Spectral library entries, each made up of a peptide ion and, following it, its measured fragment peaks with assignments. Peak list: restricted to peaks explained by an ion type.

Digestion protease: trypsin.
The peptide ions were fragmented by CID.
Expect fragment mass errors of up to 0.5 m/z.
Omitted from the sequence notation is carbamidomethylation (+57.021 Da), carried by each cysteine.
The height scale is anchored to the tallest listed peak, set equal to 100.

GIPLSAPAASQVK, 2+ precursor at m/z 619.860
(468.2,3) (b5+)
(534.9,100) (y11++)
(539.3,6) (b6+)
(540.3,2) (b6+ M+1)
(610.5,20) (p-H2O++)
(700.4,14) (y7+)
(701.4,3) (y7+ M+1)
(771.4,4) (y8+)
(858.5,6) (y9+)
Assignment confidence: 0.99

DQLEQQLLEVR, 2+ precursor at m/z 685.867
(274.2,30) (y2+)
(403.2,79) (y3+)
(404.3,27) (y3+ M+1)
(468.1,32) (b4-H2O+)
(486.2,29) (b4+)
(516.3,46) (y4+)
(564.4,100) (y9++)
(855.4,39) (b7+)
(885.5,47) (y7+)
(950.5,28) (b8-H2O+)
(968.4,100) (b8+)
(969.4,38) (b8+ M+1)
(1014.5,51) (y8+)
(1097.4,52) (b9+)
(1127.6,38) (y9+)
(1196.6,55) (b10+)
(1197.6,31) (b10+ M+1)
Assignment confidence: 0.99

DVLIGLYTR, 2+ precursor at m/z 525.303
(187.1,13) (a2+)
(215.0,16) (b2+)
(328.0,18) (b3+)
(439.3,21) (y3+)
(441.2,38) (b4+)
(498.3,26) (b5+)
(516.0,100) (p-H2O++)
(552.2,8) (y4+)
(609.3,66) (y5+)
(610.3,14) (y5+ M+1)
(722.4,21) (y6+)
(723.4,12) (y6+ M+1)
(774.5,8) (b7+)
(835.5,34) (y7+)
(836.5,7) (y7+ M+1)
Assignment confidence: 0.99